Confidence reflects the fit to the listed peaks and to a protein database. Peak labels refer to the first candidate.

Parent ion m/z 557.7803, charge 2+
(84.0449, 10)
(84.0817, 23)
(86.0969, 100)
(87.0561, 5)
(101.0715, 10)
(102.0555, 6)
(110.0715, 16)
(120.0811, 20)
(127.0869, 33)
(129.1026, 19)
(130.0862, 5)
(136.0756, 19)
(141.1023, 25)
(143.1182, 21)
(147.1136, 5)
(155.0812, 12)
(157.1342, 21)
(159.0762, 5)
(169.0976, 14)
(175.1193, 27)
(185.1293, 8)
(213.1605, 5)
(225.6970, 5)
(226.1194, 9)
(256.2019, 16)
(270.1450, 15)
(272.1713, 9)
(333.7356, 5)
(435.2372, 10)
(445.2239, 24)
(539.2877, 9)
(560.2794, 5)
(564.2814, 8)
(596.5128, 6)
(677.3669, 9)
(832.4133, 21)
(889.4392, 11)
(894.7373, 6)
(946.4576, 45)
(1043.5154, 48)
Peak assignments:
* 86.0969 = imm L/I
* 1043.5154 = y(9)
* 946.4576 = y(8)
* 127.0869 = internal PG-CO
* 175.1193 = y(1)
* 141.1023 = a(2)
* 445.2239 = y(7)^2
* 136.0756 = imm Y
* 169.0976 = b(2)
* 155.0812 = internal PG
* 889.4392 = y(7)
* 435.2372 = y(3)
* 84.0449 = imm E-H2O
* 272.1713 = y(2)
* 677.3669 = y(5)
* 226.1194 = b(3)
* 564.2814 = y(4)
* 102.0555 = imm E
Assignment: APGPDLEYPR
Estimated probability: 99%
Mods: none
Formula: C50H75N13O16
Calculated monoisotopic mass: 1113.5455 Da
Precursor mass error: +0.5 ppm
Matched intensity: 62%
Bonds covered: 8 of 9
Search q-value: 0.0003
Organism: Pseudomonas aeruginosa
Observed mass: 1113.546 Da
Order not fixed by the main ion series: P4-D5

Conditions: The sample comes from Pseudomonas aeruginosa BWHPSA046. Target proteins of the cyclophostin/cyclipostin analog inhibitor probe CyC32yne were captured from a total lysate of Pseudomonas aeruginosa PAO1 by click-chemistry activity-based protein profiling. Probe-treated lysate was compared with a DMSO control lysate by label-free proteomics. Lysate (1 mg/mL) incubated with CyC32yne 200 µM or DMSO overnight; click reaction with desthiobiotin-PEG3-azide; acetone precipitation; streptavidin enrichment; in-gel trypsin digestion; nanoLC-MS/MS on Q Exactive Plus (HCD). The peptides come from proteins digested with trypsin. The data come from Q Exactive Plus. These are deconvoluted peaks, so an ion of higher charge, the precursor included, can appear at its 1+ m/z.